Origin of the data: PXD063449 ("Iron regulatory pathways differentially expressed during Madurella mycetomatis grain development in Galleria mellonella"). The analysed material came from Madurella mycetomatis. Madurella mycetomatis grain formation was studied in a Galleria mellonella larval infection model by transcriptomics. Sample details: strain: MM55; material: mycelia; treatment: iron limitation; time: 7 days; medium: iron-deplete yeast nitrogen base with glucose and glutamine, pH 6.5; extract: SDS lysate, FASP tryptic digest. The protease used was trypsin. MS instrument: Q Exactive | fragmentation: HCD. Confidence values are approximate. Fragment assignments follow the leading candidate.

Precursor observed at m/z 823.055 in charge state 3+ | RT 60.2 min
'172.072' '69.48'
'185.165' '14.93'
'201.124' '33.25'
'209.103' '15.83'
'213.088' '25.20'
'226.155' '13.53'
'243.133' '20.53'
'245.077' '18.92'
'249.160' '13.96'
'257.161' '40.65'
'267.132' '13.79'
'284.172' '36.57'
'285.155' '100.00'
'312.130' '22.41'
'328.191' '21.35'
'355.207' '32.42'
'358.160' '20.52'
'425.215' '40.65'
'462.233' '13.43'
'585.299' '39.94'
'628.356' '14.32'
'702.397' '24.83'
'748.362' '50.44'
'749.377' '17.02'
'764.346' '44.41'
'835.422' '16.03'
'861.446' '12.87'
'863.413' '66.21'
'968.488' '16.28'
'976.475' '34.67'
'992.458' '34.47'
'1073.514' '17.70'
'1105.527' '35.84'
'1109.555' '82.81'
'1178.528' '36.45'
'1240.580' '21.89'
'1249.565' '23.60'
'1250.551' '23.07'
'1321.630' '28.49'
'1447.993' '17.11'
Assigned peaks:
* 284.172 = y2
* 355.207 = y3
* 585.299 = y5
* 748.362 = y6
* 861.446 = y7
* 976.475 = y8
* 1105.527 = y9
* 764.346 = b6
* 863.413 = b7
* 992.458 = b8
* 1178.528 = b10
* 1249.565 = b11
* 835.422 = a7
* 358.160 = int(IED)
Rank 1: KYIEDDVEADALEDLYTEAHK - 99%
Molecular formula: C108H163N25O41
Explained intensity: 40%
Cleavages seen: 12 of 20
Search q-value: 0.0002
Source protein: Large ribosomal subunit protein uL18 C-terminal eukaryotes domain-containing protein (MMYC01_200310, A0A175WE75)
Protein positions: 228-248
Taxon: Madurella mycetomatis
Order not shown by the fragments: K1-D6, A9-D10, T17-E18, H20-K21